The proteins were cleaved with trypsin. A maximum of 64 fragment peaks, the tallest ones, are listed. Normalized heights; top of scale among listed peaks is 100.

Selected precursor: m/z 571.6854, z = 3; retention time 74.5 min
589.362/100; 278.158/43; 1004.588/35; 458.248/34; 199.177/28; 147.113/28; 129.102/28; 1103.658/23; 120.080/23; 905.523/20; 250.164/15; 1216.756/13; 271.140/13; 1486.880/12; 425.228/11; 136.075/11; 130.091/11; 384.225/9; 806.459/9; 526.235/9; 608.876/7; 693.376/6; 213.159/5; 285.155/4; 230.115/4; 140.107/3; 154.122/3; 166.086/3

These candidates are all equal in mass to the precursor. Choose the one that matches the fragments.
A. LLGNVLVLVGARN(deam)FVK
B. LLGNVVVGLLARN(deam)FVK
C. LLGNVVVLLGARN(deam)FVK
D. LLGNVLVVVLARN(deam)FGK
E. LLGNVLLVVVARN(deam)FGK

Best fit: D

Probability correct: 90%
Peak labels: F immonium (120.080); y1-H2O (129.102); y1 (147.113); a2 (199.177); internal VL (213.159); internal GNV (271.140); internal LGN (285.155); internal LGNV (384.225); y11^2 (608.876); y6 (693.376); y7 (806.459); y8 (905.523); y9 (1004.588); y10 (1103.658); y11 (1216.756); y14 (1486.880)